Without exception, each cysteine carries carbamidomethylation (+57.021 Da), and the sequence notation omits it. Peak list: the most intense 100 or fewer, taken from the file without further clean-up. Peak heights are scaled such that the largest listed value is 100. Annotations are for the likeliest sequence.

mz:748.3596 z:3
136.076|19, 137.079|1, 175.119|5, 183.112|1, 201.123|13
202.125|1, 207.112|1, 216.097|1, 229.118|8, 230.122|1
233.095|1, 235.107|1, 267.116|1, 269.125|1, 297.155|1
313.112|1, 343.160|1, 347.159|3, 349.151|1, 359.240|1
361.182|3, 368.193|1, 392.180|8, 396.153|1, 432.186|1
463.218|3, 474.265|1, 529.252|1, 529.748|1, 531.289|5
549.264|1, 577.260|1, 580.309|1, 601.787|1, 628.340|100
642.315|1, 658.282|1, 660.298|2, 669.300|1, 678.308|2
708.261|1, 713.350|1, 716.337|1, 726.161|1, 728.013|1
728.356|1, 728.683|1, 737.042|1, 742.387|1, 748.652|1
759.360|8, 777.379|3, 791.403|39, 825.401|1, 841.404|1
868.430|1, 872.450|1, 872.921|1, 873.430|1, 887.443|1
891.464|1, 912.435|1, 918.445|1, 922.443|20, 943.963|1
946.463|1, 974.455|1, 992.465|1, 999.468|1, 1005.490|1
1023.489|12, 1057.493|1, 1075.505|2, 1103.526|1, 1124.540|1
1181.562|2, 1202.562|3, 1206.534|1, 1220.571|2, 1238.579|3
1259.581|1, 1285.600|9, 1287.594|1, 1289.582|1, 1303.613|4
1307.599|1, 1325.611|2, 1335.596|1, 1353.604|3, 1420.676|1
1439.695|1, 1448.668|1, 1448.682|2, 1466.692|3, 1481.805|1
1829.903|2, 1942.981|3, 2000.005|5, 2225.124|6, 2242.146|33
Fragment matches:
  628.340 y6
  791.403 y7
  922.443 y8
  136.076 imm Y
  201.123 a2
  1023.489 y9
  759.360 b7-H2O
  392.180 b3
  229.118 b2
  531.289 y5
  175.119 y1
  1303.613 b13-H2O
  361.182 y3
  463.218 b4
  1466.692 y14
  1238.579 y12
  1353.604 y13
  777.379 b7
  1202.562 b12-H2O
  1448.682 y14-H2O
  1220.571 b12
  660.298 b6-H2O
  678.308 b6
  1181.562 y11
  873.430 b8-NH3
  1335.596 y13-H2O
  474.265 y4
  1124.540 y10
  1005.490 b9
  230.122 b2 isotope
  577.260 b5
  233.095 TM internal
  137.079 imm Y isotope
  235.107 YA internal
  825.401 y16-NH3++
  549.264 a5
  999.468 y19-NH3++
  202.125 a2 isotope
  343.160 LS(fo)GG internal
  872.450 b8-H2O
  349.151 YAN internal
  207.112 YA-CO internal
  216.097 NT internal
Plausible peptides:
- DLYANTVLS(fo)GGTTMYPGIADR	0.45
- DLYANTVLS(fo)GGTTMYPGLADR	0.45
Precursor neutral mass: 2242.057 Da

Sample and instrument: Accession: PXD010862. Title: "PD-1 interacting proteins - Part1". The sample was taken from Mus musculus. The study identifies proteins interacting with the coinhibitory receptor PD-1 in primary mouse CD4+ effector T cells by affinity purification of endogenously Twin-Strep-tagged PD-1 followed by mass spectrometry. Cells from PD-1-OST knock-in mice and from wild-type control mice were left unstimulated or treated with pervanadate for 2, 5 or 15 min, in three independent biological replicates. Sample details: material: CD4+ effector T cells; extract: Strep-Tactin affinity purification of PD-1 complexes. Digestion: trypsin. For these measurements the instrument was Orbitrap Fusion Lumos. The software merged each recognised isotope cluster into one peak at charge 1.